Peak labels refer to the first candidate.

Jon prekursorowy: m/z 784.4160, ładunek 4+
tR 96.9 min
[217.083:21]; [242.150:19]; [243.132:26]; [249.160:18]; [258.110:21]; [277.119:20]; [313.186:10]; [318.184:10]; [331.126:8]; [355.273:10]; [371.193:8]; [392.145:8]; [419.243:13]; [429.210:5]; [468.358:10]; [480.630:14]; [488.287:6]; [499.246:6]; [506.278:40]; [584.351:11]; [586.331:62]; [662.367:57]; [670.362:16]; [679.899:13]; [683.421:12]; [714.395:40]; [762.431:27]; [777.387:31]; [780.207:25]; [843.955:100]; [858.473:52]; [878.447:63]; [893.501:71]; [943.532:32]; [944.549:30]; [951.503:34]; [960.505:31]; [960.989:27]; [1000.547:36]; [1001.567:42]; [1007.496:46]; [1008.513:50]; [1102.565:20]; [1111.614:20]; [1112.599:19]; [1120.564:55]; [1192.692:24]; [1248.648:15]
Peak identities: 419.243 -> y3+ +LMR, 506.278 -> y4+ +S, 662.367 -> y6+ +GV, 777.387 -> y7+ +D, 878.447 -> y8+ +T, 1007.496 -> y9+ +E, 1120.564 -> y10+ +L, 355.273 -> b3+ +KII, 468.358 -> b4+ +I, 858.473 -> b15++, 951.503 -> b16++ +W, 1102.565 -> y10-H2O+, 313.186 -> internal ALQ, 371.193 -> internal LQE
ID: KIIITEDGEFKALQEWILETDGVSLMR 90%
Modifications: none
Theoretical neutral mass: 3133.6369 Da
Intensity explained: 34%
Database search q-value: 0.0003
Observed mass: 3133.635 Da

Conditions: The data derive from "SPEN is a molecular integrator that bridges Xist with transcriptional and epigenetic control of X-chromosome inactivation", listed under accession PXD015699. Species sampled: Mus musculus. Conditions of this sample: material: nuclear extract; extract: GFP-trap immunoprecipitate. The proteins were cleaved with trypsin. The instrument in this experiment was Q Exactive HF-X; ions were fragmented by HCD.